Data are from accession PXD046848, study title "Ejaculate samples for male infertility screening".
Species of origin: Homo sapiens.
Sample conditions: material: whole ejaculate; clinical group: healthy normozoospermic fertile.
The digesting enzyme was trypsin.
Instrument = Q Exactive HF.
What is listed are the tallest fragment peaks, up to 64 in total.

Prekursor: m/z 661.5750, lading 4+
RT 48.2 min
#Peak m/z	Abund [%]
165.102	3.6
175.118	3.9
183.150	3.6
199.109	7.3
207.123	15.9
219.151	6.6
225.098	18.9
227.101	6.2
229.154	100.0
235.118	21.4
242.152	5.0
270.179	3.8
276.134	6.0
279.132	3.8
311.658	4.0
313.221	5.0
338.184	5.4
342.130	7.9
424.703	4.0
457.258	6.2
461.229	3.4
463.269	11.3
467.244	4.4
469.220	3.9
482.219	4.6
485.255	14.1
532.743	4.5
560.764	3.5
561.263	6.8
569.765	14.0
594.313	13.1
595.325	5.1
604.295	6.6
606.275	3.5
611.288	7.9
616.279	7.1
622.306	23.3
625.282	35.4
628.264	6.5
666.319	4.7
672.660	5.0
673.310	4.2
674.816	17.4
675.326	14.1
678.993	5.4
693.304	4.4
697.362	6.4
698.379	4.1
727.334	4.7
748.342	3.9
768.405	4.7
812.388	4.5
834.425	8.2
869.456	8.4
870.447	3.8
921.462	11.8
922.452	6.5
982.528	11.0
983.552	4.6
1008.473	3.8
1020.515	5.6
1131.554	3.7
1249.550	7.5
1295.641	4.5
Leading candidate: HSLFHPEDTGQVFQVSHSFPHPL
Posterior probability: 99%
Other contenders: nothing close
Theoretical neutral mass: 2642.2666 Da | Precursor error: +1.6 ppm | Share of listed intensity explained: 72% | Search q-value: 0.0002 | Source protein: Prostate-specific antigen (KLK3, P07288) | Location: 78-100 | Species: Homo sapiens | Neutral mass: 2642.271 Da | Stretches of unproven order: H1-S2, P6-E7, S18-F19, P20-H21, P22-L23
What each peak is: 199.109: int PE-CO | 207.123: int HP-CO | 225.098: b2 | 227.101: int PE | 229.154: y2 | 235.118: int HP | 276.134: int FQ | 311.658: b5²⁺ | 338.184: b3 | 342.130: int PED | 424.703: b7²⁺ | 457.258: a4 | 461.229: y8²⁺ | 463.269: y4 | 467.244: b4-H2O | 469.220: int HSFP | 482.219: b8²⁺ | 485.255: b4 | 532.743: b9²⁺ | 561.263: b10²⁺ | 594.313: a5 | 604.295: b5-H2O | 616.279: b11-H2O²⁺ | 622.306: b5 | 625.282: b11²⁺ | 674.816: b12²⁺ | 697.362: y6 | 748.342: b13²⁺ | 812.388: b14²⁺ | 834.425: y7 | 921.462: y8 | 1008.473: b18-H2O²⁺ | 1020.515: y9 | 1131.554: y10-NH3 | 1249.550: b11 | 1295.641: y11